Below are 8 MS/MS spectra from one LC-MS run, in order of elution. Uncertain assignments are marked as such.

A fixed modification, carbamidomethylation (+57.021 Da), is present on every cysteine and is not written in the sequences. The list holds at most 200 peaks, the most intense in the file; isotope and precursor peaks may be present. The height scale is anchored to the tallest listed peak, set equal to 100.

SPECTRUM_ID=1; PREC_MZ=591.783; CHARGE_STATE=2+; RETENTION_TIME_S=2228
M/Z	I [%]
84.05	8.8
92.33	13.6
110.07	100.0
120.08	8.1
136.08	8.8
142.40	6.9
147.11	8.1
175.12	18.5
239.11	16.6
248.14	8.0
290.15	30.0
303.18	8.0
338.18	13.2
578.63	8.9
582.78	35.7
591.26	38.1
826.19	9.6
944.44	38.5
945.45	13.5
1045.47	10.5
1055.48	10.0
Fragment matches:
y1 +R: 175.12
y2 +Y: 338.18
y8: 944.44
b2 +HT: 239.11
precursor-18^2+: 582.78
imm(E-18): 84.05
imm(H): 110.07
imm(Y): 136.08
y8 isotope: 945.45
Candidates, best first: {"HTAGYVSEYR": "fairly confident, 90%"}
Modifications: none | Calculated monoisotopic mass: 1181.5465 Da | Intensity explained: 61% | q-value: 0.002 | From protein: Band 4.1-like protein 4A (Epb41l4a, P52963) | Taxon: Mus musculus

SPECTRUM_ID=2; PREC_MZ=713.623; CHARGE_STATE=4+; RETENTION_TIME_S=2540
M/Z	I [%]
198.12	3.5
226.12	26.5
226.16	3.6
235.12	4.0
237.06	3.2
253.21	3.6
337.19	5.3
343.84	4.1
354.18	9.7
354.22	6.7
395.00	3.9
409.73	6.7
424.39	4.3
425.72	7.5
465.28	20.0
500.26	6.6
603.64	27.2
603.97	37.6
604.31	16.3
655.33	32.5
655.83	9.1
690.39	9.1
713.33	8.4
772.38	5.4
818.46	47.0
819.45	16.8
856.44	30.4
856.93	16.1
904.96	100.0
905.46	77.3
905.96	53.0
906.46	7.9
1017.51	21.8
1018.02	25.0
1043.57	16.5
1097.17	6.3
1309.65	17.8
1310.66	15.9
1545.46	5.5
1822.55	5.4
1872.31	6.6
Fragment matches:
y7^2+: 425.72
y11: 1309.65
y11^2+: 655.33
y13^2+ +PH: 772.38
y15^2+ +PA: 856.44
y16^2+ +P: 904.96
y16^3+: 603.64
y18^2+ +PQ: 1017.51
b2 +KP: 226.16
b5 +PAA: 465.28
b7 +PQ: 690.39
b8 +Q: 818.46
b8^2+: 409.73
b10 +PQ: 1043.57
b7-17^2+: 337.19
internal PQ-28: 198.12
internal PQ: 226.12
internal PH: 235.12
internal PQQ: 354.18
internal PPAPH: 500.26
y11^2+ isotope: 655.83
b8 isotope: 819.45
y16^2+ isotope: 905.46
y16^2+ 2nd isotope: 905.96
y16^2+ 3rd isotope: 906.46
y11 isotope: 1310.66
Candidates, best first: {"KPPAAPQQPQPPAPHPPQHPQNQAHR": "fairly confident, 90%"}
Modifications: none | Calculated monoisotopic mass: 2850.4539 Da | Intensity explained: 79% | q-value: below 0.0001 | From protein: Cytoskeleton-associated protein 4 (Ckap4, Q8BMK4) | Taxon: Mus musculus

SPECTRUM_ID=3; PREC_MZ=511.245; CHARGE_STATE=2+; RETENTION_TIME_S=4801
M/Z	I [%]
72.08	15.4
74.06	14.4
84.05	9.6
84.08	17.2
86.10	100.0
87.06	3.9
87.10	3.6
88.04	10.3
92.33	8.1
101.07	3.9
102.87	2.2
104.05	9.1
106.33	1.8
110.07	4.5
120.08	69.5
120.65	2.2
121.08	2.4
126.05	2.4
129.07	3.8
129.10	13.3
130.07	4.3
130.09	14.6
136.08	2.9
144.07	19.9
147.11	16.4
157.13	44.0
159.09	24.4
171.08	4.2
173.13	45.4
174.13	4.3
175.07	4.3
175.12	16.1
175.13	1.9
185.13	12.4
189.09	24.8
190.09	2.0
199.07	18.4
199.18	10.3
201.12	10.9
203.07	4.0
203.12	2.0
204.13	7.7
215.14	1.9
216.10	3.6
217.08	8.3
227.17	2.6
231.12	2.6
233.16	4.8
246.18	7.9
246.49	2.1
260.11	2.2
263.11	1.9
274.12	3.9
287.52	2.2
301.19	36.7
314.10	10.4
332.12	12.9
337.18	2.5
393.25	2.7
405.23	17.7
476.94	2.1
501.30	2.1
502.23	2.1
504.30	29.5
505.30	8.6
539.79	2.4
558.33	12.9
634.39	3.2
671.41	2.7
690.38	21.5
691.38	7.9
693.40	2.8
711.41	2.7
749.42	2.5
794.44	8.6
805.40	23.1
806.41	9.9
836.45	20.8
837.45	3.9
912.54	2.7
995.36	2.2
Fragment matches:
y1 +R: 175.12
y3 +MV: 405.23
y4 +V: 504.30
y5 +W: 690.38
y6 +D: 805.40
b2 +DT: 217.08
b2-18: 199.07
b3-18: 314.10
a1: 88.04
a2: 189.09
internal TDWV: 502.23
imm(V): 72.08
imm(T): 74.06
imm(M): 104.05
imm(W): 159.09
a2 isotope: 190.09
y4 isotope: 505.30
y5 isotope: 691.38
y6 isotope: 806.41
Candidates, best first: {"DTDWVMVR": "confident, 99%"}
Modifications: none | Calculated monoisotopic mass: 1020.4699 Da | Intensity explained: 31% | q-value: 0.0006 | From protein: Phosphatidylinositol 4-kinase type 2-alpha (Pi4k2a, Q2TBE6) | Taxon: Mus musculus

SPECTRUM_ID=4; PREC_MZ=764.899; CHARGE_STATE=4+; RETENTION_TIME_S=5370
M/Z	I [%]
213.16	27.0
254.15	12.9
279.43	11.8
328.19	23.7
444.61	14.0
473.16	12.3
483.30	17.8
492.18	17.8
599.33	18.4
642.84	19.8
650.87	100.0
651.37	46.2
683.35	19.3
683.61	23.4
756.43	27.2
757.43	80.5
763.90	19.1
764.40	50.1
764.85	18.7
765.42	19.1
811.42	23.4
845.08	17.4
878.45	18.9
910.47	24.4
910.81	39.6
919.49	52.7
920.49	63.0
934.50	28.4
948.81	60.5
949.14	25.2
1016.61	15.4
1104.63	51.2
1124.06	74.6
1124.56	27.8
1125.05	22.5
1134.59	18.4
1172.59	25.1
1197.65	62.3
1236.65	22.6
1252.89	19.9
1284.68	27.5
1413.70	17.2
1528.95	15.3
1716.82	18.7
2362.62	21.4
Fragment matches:
y10: 1197.65
y10^2+: 599.33
y11 +S: 1284.68
y11^2+: 642.84
y20^2+: 1124.06
y22^3+ +GK: 811.42
y23^3+ +T: 845.08
y25^3+ +PV: 910.47
y26^3+ +D: 948.81
b2 +VI: 213.16
b3 +D: 328.19
b17-17^2+: 878.45
b22-18^2+: 1134.59
y26^3+ isotope: 949.14
y20^2+ isotope: 1124.56
Candidates, best first: {"VIDPVTGKPCAGTAYLESPLSEPREELK": "fairly confident, 90%"}
Modifications: only the fixed ones | Calculated monoisotopic mass: 3055.5536 Da | Intensity explained: 34% | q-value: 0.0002 | From protein: Small ribosomal subunit protein uS17m (Mrps17, Q9CQE3) | Taxon: Mus musculus

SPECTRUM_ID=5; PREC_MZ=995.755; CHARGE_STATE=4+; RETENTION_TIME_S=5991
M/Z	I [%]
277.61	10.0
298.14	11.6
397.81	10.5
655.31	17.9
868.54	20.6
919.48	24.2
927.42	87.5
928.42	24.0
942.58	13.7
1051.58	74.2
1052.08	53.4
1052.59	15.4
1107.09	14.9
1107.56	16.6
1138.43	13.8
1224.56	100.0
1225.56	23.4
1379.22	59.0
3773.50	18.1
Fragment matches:
y9: 868.54
y21^2+: 1051.58
y27^3+: 919.48
b8: 927.42
b11 +PAE: 1224.56
y22-17^2+: 1107.09
internal PQATEQ: 655.31
b8 isotope: 928.42
y21^2+ isotope: 1052.08
b11 isotope: 1225.56
Candidates, best first: {"RQETEGPEPAEPQATEQPQMVSAEAGHLLPAAAVQAIK": "tentative, 60%"}

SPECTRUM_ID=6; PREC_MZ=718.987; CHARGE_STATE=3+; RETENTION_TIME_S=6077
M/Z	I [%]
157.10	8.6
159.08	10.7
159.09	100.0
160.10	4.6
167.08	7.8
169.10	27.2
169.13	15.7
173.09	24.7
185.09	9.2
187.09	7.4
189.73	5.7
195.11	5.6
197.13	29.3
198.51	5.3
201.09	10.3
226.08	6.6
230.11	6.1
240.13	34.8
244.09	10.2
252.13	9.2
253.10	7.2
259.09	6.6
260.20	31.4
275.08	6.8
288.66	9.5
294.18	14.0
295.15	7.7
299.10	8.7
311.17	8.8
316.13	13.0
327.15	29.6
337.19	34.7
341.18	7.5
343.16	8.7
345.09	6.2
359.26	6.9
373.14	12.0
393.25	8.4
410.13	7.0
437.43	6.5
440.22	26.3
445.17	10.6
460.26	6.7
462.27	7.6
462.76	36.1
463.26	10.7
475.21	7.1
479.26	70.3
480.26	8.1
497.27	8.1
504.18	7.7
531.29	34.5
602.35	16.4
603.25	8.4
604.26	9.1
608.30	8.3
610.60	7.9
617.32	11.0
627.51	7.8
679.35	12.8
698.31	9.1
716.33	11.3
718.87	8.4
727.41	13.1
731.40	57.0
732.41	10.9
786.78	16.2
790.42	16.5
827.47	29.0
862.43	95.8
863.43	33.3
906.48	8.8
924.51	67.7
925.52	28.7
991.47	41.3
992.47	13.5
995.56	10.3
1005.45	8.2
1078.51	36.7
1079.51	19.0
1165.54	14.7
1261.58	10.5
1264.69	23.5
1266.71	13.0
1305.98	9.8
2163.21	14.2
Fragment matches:
y2 +LK: 260.20
y3 +V: 359.26
y5 +NE: 602.35
y6 +E: 731.40
y7 +M: 862.43
y8 +E: 991.47
y9 +S: 1078.51
y10 +S: 1165.54
b2 +GT: 159.08
b5 +WEE: 603.25
b6 +L: 716.33
y11-18: 1261.58
b3-18: 327.15
b6-18: 698.31
internal NEV: 343.16
internal ENE: 373.14
internal WEE: 445.17
internal EMEN: 504.18
imm(W): 159.09
imm(W) isotope: 160.10
y7 isotope: 863.43
y8 isotope: 992.47
y9 isotope: 1079.51
Candidates, best first: {"GTWEELCNSSEMENEVLK": "confident, 99%"}
Modifications: only the fixed ones | Calculated monoisotopic mass: 2153.9245 Da | Intensity explained: 39% | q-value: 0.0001 | From protein: Fatty acid CoA ligase Acsl3 (Acsl3, Q9CZW4) | Taxon: Mus musculus

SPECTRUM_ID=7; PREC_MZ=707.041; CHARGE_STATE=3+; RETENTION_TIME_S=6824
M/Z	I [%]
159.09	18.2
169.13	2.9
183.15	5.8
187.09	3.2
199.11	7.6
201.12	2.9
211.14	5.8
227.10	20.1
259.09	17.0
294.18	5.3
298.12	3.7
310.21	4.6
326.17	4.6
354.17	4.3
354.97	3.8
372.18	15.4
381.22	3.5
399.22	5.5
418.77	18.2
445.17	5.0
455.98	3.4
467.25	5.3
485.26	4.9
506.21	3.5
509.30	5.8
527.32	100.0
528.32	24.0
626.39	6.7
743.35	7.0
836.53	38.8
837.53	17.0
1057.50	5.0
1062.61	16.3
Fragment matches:
y5: 527.32
y6 +V: 626.39
y8 +PL: 836.53
y8^2+: 418.77
y10 +PE: 1062.61
b2 +EE: 259.09
b3 +L: 372.18
b4 +I: 485.26
b6 +EE: 743.35
b8 +WQ: 1057.50
y5-18: 509.30
b3-18: 354.17
b4-18: 467.25
internal PL-28: 183.15
internal PE-28: 199.11
internal PL: 211.14
internal PE: 227.10
internal VPP: 294.18
internal PLV: 310.21
internal PPVS: 381.22
imm(W): 159.09
y5 isotope: 528.32
y8 isotope: 837.53
Candidates, best first: {"EELIEEWQPEPLVPPVSK": "fairly confident, 90%"}
Modifications: none | Calculated monoisotopic mass: 2118.0885 Da | Intensity explained: 90% | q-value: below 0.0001 | From protein: Serine palmitoyltransferase 1 (Sptlc1, O35704) | Taxon: Mus musculus

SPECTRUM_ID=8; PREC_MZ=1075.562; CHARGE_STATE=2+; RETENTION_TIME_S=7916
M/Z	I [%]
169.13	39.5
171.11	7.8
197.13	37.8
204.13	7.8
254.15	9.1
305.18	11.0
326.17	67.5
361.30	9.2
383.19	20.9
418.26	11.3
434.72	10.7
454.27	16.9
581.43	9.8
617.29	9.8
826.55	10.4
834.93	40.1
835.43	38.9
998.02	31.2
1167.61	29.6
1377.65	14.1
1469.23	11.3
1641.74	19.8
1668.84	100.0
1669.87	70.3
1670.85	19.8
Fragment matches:
y2 +GK: 204.13
y3 +T: 305.18
y4 +L: 418.26
y11: 1167.61
y16: 1668.84
y16^2+: 834.93
b3 +GVP: 254.15
internal PVE: 326.17
internal VEPG: 383.19
internal PGFSID: 617.29
y16^2+ isotope: 835.43
Candidates, best first: {"GVPVEPGFSIDEFSASILTGK": "fairly confident, 90%"}
Modifications: none | Calculated monoisotopic mass: 2149.0943 Da | Intensity explained: 53% | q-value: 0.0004 | From protein: Proteinase-activated receptor 2 (F2rl1, P55086) | Taxon: Mus musculus

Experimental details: The biological material was derived from Mus musculus. Conditions of this sample: strain: F9; tumor type: teratocarcinoma; extract: membrane-enriched fraction. Proteins were subjected to digestion with trypsin. Acquisition details: instrument Q Exactive, fragmentation HCD.